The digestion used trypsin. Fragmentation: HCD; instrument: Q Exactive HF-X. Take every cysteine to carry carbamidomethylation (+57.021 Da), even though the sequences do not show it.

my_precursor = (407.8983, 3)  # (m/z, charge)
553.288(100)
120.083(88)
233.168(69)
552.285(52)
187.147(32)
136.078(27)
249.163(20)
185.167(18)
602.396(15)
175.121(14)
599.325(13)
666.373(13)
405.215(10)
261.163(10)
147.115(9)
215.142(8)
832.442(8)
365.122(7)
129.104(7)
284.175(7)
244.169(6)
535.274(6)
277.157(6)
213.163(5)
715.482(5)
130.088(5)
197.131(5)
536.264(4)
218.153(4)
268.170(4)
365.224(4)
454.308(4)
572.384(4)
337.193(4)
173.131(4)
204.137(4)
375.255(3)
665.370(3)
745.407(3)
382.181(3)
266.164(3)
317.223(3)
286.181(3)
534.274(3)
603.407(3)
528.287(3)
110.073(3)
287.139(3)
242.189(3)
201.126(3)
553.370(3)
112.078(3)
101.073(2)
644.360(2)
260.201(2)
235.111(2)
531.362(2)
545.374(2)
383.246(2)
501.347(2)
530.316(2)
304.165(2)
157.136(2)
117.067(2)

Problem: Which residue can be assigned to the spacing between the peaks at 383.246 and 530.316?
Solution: With a residue mass of 147.068, phenylalanine (F) matches the gap of 147.070.

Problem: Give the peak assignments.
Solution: 147.115 is y1+ | 284.175 is y2+ | 383.246 is y3+ | 530.316 is y4+ | 644.360 is y5+ | 745.407 is y6+ | 832.442 is y7+ | 277.157 is b2+ | 129.104 is y1-H2O+ | 130.088 is y1-NH3+ | 266.164 is y2-H2O+ | 249.163 is a2+ | 110.073 is imm. H | 120.083 is imm. F | 136.078 is imm. Y

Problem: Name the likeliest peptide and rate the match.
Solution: LYLSTNFVHK
P(correct): 99%
Other contenders: n/a

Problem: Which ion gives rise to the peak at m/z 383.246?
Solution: The signal at m/z 383.246 corresponds to y3+, namely the last 3 residues (VHK), charge 1+.